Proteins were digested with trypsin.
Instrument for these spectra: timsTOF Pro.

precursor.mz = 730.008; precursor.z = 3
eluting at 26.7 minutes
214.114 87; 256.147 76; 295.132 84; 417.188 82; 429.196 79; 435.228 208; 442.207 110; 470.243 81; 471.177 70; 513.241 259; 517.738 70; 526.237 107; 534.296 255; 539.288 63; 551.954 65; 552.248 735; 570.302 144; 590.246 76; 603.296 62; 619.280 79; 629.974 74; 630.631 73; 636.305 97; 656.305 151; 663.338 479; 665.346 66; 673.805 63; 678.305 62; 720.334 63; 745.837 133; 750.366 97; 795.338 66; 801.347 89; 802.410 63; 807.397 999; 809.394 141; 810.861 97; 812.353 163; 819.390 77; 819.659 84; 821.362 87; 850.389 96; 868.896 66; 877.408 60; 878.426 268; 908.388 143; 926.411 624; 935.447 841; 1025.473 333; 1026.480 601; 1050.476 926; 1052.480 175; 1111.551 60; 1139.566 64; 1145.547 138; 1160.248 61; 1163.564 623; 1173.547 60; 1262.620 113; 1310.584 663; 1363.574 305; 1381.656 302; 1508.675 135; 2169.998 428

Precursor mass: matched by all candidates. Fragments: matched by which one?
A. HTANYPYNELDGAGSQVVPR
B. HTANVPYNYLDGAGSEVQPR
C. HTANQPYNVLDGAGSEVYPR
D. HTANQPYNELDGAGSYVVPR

Best fit: C
How many b and y ions does each candidate match? 0 for A, 1 for B, 17 for C and 4 for D.

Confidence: 99%
Peak assignments:
435.228 y(3) +YPR
534.296 y(4) +V
663.338 y(5) +E
750.366 y(6) +S
807.397 y(7) +G
878.426 y(8) +A
935.447 y(9) +G
1050.476 y(10) +D
1163.564 y(11) +L
1262.620 y(12) +V
552.248 b(5)
812.353 b(7) +PY
926.411 b(8) +N
1025.473 b(9) +V
513.241 b(9)(2+)
1310.584 b(12) +LDG
1381.656 b(13) +A
877.408 b(17)(2+)
1145.547 y(11)-18
795.338 b(7)-17
908.388 b(8)-18
1508.675 b(15)-17
868.896 b(17)-17(2+)